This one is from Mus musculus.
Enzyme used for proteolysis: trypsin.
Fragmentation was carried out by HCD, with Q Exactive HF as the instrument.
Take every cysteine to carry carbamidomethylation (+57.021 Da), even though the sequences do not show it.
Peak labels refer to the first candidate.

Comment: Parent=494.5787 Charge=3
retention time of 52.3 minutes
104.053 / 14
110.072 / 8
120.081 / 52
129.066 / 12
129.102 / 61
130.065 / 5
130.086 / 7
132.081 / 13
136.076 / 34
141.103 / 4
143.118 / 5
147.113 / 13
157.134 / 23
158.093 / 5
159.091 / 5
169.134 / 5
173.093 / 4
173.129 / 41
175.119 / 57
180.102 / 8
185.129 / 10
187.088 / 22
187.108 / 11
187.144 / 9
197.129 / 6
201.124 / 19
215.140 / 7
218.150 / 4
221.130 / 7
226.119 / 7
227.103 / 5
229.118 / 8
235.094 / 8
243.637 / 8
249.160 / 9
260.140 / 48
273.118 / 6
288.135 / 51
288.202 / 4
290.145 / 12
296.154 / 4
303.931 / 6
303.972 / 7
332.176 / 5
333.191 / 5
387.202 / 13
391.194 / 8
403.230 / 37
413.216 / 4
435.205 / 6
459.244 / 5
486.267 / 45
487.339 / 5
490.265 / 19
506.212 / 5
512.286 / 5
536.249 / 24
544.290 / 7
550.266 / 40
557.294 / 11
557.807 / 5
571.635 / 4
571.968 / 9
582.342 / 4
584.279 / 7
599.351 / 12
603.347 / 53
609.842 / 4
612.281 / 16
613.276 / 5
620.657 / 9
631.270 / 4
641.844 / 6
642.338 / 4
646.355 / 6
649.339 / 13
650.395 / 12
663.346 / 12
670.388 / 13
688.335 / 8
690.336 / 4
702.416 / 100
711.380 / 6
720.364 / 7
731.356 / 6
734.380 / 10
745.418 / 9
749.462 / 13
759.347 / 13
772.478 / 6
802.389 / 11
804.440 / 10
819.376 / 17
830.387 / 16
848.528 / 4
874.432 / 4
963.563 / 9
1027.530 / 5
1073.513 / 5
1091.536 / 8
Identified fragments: y1 = 175.12, y4-CH4SO = 486.27, y4 = 550.27, y3 = 403.23, b3-H2O 2+ = 187.09, b7 = 819.38, imm. M = 104.05, y6-CH4SO = 670.39, y5-CH4SO = 599.35, y2 = 290.15, y5 = 663.35, y6 = 734.38, y9 = 1091.54, a2 = 235.09, y2-NH3 = 273.12, y1-NH3 = 158.09, b4 = 506.21, y5 2+ = 332.18, y9-H2O = 1073.51
Best candidate: MMKDLEALM[Oxidation]LDR (99%)
Mods: oxidation on M9
Elemental formula: C61H108N16O20S3
Mass error: +3.7 ppm
Cleavages seen: 8 of 11
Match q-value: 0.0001
Precursor neutral mass: 1480.714 Da
Order taken from the database: M1-K3, L5-E6
Likely interfering peptide: REYYFAITMER [z=3] - y4 = 536.25, b4 = 612.28, b5 = 759.35, b6 = 830.39